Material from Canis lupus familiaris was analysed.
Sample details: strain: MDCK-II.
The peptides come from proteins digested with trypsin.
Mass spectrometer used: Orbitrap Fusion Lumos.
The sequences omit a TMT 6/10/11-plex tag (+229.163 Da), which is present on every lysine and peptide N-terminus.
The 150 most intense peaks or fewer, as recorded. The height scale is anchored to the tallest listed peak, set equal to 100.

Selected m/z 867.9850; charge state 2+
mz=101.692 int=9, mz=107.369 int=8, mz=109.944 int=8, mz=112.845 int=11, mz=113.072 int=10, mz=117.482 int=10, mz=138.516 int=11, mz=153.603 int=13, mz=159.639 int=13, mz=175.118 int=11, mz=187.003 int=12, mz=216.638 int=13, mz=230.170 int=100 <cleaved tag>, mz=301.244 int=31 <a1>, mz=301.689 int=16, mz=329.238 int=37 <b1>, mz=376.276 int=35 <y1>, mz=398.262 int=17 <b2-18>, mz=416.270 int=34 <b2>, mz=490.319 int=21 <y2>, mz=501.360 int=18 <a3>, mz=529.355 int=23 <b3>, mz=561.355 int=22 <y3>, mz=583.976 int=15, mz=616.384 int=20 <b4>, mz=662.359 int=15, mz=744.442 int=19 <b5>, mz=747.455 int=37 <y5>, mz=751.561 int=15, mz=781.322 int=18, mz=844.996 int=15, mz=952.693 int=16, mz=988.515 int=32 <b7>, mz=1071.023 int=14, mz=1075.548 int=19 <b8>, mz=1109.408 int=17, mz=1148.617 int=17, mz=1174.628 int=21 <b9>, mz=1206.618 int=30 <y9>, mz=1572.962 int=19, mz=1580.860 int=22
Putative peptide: VSISQEDSVANK (confidence 99%)
Modifications: only the fixed ones | Elemental formula: C68[13C]8H129N17[15N]2O26 | Monoisotopic mass: 1733.9565 Da | Precursor mass error: -0.6 ppm | Share of listed intensity explained: 61% | Bonds covered: 10 of 11 | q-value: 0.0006 | Organism: Canis lupus